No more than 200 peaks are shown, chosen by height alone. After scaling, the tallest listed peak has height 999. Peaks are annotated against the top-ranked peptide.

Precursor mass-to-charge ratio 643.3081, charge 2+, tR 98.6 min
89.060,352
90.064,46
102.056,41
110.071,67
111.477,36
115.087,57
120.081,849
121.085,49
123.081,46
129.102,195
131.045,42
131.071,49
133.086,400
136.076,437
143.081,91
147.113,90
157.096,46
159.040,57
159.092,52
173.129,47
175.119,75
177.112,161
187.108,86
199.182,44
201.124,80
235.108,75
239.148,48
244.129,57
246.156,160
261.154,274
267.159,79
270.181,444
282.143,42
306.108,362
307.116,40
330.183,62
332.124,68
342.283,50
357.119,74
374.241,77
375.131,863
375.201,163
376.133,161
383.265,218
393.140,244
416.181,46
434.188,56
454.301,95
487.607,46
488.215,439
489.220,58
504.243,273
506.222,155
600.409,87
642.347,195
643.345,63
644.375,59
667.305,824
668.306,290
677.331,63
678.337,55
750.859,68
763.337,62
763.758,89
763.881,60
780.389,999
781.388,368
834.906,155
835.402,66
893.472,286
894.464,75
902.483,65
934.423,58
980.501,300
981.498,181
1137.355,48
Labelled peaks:
y(1) 175.119
y(2) 246.156
y(3) 375.201
y(4) 504.243
y(5) 667.305
y(6) 780.389
y(7) 893.472
y(8) 980.501
b(1) 159.040
b(2) 306.108
b(3) 393.140
b(4) 506.222
b(3)-18 375.131
b(4)-18 488.215
a(1) 131.045
internal-SL-28 173.129
internal-SL 201.124
internal-FS 235.108
imm E 102.056
imm F 120.081
imm Y 136.076
imm F M+1 121.085
b(3)-18 M+1 376.133
b(4)-18 M+1 489.220
y(5) M+1 668.306
y(6) M+1 781.388
y(8) M+1 981.498
Proposed sequence: [+43.0058]-DFSLLYEEAR
How sure: 99%
PTMs: carbamylation on the N-terminus
Error: +2.3 ppm
Cleavages seen: 9 of 9
Source protein: BTB/POZ domain-containing protein KCTD15 (KCTD15, Q96SI1)
Location: 130-139
Taxon: Homo sapiens
Neutral mass: 1284.602 Da
Order not shown by the fragments: none

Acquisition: Sample: Homo sapiens. The protein sample was treated with trypsin for digestion. Dissociation method: HCD.